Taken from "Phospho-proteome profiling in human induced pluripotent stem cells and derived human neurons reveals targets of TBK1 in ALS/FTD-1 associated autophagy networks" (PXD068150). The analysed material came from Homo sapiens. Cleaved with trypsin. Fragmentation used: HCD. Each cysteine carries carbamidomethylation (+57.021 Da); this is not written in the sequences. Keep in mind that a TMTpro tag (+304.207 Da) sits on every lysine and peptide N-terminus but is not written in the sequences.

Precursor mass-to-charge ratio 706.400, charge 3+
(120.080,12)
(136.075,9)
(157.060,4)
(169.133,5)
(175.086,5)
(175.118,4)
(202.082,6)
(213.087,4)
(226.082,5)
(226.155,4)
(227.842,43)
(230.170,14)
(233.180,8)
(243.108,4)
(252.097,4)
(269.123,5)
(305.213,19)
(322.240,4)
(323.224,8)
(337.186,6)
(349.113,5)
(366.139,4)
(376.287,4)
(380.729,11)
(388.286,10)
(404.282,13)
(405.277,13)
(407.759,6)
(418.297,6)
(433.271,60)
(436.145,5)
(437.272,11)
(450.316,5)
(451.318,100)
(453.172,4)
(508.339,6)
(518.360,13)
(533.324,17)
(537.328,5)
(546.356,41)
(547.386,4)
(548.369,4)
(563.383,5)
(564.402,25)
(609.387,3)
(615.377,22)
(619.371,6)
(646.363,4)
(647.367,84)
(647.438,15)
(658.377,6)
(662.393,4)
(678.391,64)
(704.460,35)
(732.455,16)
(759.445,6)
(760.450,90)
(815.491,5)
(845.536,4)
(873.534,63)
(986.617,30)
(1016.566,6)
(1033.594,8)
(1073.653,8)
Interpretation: VENLLLSNQGT(ph)IK
Estimated confidence: 99%
Molecular formula: C78[13C]14H160N19[15N]4O30P
Cleavages seen: 9 of 12
Source protein: Cyclin-G-associated kinase (GAK, O14976)
Residues: 176-188
Neutral mass: 2116.178 Da
Residues whose order the peaks leave open: N8-T11
Peak labels: internal SN = 202.082, internal NQ = 243.108, tag ion = 305.213, a1 = 376.287, b1 = 404.282, y1 = 451.318, b2 = 533.324, y2 = 564.402, a3 = 619.371, b3 = 647.367, y3-98 = 647.438, y4-98 = 704.460, a4 = 732.455, b4 = 760.450, a5 = 845.536, b5 = 873.534, b6 = 986.617, y7-98 = 1033.594, b7 = 1073.653